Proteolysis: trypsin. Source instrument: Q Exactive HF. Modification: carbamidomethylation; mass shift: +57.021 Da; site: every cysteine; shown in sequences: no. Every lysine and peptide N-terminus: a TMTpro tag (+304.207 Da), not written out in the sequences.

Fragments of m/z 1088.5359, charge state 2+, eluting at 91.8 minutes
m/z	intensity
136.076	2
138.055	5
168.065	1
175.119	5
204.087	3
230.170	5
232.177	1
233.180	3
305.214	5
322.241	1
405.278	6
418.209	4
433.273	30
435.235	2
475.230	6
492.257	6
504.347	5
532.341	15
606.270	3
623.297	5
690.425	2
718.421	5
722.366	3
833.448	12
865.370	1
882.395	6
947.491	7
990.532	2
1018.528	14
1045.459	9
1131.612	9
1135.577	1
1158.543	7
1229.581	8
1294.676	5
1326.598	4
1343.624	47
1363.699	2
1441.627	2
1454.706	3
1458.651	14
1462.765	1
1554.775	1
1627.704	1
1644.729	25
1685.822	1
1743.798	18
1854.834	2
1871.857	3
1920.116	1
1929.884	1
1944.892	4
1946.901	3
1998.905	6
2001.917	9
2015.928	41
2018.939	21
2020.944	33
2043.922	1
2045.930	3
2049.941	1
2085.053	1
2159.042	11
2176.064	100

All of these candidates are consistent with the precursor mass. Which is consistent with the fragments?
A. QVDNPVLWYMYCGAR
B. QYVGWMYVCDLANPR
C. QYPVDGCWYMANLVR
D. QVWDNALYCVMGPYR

D
Ion matches (b and y): 6 for A, 4 for B, 4 for C and 22 for D.

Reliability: 99%
Fragment ions: imm Y at 136.076, y1 at 175.119, cleaved tag at 305.214, a1 at 405.278, y3-NH3 at 418.209, b1 at 433.273, y3 at 435.235, y4-NH3 at 475.230, y4 at 492.257, a2 at 504.347, b2 at 532.341, y5-NH3 at 606.270, y5 at 623.297, a3 at 690.425, b3 at 718.421, y6 at 722.366, b4 at 833.448, y7-NH3 at 865.370, y7 at 882.395, b5 at 947.491, a6 at 990.532, b6 at 1018.528, y8 at 1045.459, b7 at 1131.612, y9 at 1158.543, y10 at 1229.581, b8 at 1294.676, y11-NH3 at 1326.598, y11 at 1343.624, y12-NH3 at 1441.627, b9 at 1454.706, y12 at 1458.651, y13-NH3 at 1627.704, y13 at 1644.729, y14 at 1743.798, parent at 2176.064